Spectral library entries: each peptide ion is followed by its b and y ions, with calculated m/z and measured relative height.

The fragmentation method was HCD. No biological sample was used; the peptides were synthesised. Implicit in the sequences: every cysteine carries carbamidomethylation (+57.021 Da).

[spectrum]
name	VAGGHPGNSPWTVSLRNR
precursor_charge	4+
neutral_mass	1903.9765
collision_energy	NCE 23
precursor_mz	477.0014
#质荷比 | 相对强度 (%) | 归属
171.113 | 7 | b2
376.881 | 1 | y9+++
422.215 | 1 | b5
495.264 | 7 | y13+++
516.291 | 1 | y8++
540.950 | 2 | y14+++
564.817 | 3 | y9++
578.964 | 71 | y16+++
602.643 | 100 | y17+++
608.333 | 1 | y10++
665.355 | 1 | y11++
693.865 | 2 | y12++
742.392 | 18 | y13++

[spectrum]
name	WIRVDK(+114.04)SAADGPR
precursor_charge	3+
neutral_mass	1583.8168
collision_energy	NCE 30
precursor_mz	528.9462
#质荷比 | 相对强度 (%) | 归属
175.119 | 6 | y1
272.172 | 39 | y2
300.171 | 6 | b2
329.193 | 98 | y3
444.220 | 39 | y4
456.272 | 7 | b3
456.756 | 10 | b6++
458.236 | 8 | y8++
500.272 | 11 | b7++
515.257 | 100 | y5
535.791 | 9 | b8++
555.340 | 5 | b4
586.294 | 63 | y6
628.823 | 4 | b10++
643.334 | 61 | y11++
670.367 | 30 | b5
673.326 | 53 | y7
699.876 | 57 | y12++
912.505 | 7 | b6
1070.574 | 3 | b8

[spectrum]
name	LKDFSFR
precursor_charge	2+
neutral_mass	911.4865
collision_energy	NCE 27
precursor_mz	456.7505
#质荷比 | 相对强度 (%) | 归属
175.119 | 3 | y1
242.186 | 11 | b2
322.187 | 1 | y2
357.213 | 5 | b3
400.208 | 40 | y6++
409.219 | 5 | y3
556.288 | 20 | y4
671.315 | 100 | y5
799.410 | 9 | y6

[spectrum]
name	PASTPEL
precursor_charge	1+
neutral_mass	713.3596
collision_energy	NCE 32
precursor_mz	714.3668
#质荷比 | 相对强度 (%) | 归属
169.097 | 19 | b2
256.129 | 14 | b3
261.145 | 6 | y2
357.177 | 22 | b4
358.197 | 100 | y3
454.230 | 2 | b5
459.245 | 10 | y4
583.272 | 5 | b6

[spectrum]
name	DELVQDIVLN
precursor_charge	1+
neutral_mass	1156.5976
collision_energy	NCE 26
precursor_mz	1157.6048
#质荷比 | 相对强度 (%) | 归属
245.077 | 20 | b2
246.145 | 7 | y2
345.213 | 4 | y3
358.161 | 75 | b3
457.229 | 83 | b4
458.297 | 3 | y4
585.288 | 23 | b5
700.315 | 93 | b6
701.383 | 7 | y6
813.399 | 100 | b7
912.467 | 78 | b8
1025.551 | 21 | b9

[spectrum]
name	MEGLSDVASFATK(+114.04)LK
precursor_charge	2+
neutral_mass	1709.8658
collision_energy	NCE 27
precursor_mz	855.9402
#质荷比 | 相对强度 (%) | 归属
147.113 | 9 | y1
260.197 | 7 | y2
261.090 | 22 | b2
318.112 | 45 | b3
431.196 | 14 | b4
502.335 | 8 | y3
518.228 | 6 | b5
603.382 | 16 | y4
633.255 | 16 | b6
640.846 | 2 | y11++
674.420 | 21 | y5
725.899 | 22 | y13++
732.323 | 13 | b7
790.420 | 8 | y14++
803.360 | 7 | b8
821.488 | 25 | y6
908.520 | 66 | y7
979.557 | 100 | y8
1078.625 | 24 | y9
1193.652 | 36 | y10
1280.684 | 73 | y11
1393.769 | 4 | y12
1450.790 | 15 | y13
1564.768 | 3 | b14